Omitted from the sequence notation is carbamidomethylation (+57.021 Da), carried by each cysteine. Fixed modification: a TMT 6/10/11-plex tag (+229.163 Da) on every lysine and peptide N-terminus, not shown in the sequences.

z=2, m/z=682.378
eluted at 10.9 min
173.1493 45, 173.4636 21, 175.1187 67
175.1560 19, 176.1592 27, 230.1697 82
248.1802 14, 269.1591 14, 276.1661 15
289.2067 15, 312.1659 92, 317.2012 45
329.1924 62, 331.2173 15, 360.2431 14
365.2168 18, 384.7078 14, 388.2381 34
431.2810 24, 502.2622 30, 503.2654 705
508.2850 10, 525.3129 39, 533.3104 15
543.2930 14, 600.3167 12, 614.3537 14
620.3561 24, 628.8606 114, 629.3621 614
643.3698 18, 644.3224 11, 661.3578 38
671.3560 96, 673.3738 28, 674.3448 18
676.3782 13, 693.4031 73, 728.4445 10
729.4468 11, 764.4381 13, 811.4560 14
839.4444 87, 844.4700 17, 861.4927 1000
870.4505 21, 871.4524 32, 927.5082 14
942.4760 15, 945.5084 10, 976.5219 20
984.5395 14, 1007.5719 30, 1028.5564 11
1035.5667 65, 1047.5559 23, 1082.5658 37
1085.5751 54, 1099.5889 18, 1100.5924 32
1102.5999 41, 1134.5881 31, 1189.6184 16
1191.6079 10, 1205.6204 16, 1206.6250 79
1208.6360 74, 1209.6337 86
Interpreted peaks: 175.1187 -> y1+ | 329.1924 -> y3+ | 525.3129 -> y5+ | 693.4031 -> y7+ | 764.4381 -> y8+ | 861.4927 -> y9+ | 976.5219 -> y10+ | 1047.5559 -> y11+ | 317.2012 -> b1+ | 388.2381 -> b2+ | 503.2654 -> b3+ | 600.3167 -> b4+ | 671.3560 -> b5+ | 839.4444 -> b7+ | 1035.5667 -> b9+ | 312.1659 -> y3-NH3+ | 508.2850 -> y5-NH3+ | 676.3782 -> y7-NH3+ | 844.4700 -> y9-NH3+ | 289.2067 -> a1+ | 360.2431 -> a2+ | 1007.5719 -> a9+ | 673.3738 -> precursor-H2O++ | 365.2168 -> internal PAPV | 533.3104 -> internal PAPAPV | 230.1697 -> intact tag
Peptide: SADPAPAPVPGR
How sure: 0.99
Theoretical neutral mass: 1362.7459 Da | Explained intensity: 60% | Bond coverage: 8 of 11 | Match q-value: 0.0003 | From protein: SANT SWI3, ADA2, N-coR and TFIIIB'' DNA-binding domain-containing protein (CTHT_0012090, G0S124) | Location: 13-24 | Measured neutral mass: 1362.741 Da | Order taken from the database: P6-A7, P8-V9, P10-G11

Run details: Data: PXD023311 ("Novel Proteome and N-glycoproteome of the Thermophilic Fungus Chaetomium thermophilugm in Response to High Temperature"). Sampled organism(s): Thermochaetoides thermophila. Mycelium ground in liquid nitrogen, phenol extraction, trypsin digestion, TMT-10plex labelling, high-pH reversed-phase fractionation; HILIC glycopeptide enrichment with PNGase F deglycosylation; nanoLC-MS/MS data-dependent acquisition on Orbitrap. Recorded for this sample: strain: CGMCC 3.17990; material: mycelium; medium: CCM medium; time: 3 days growth; temperature: 30, 50 and 55 °C mixed in one TMT set; fraction: 13. Cleavage enzyme: trypsin. Instrument = Q Exactive Plus; fragmentation = HCD.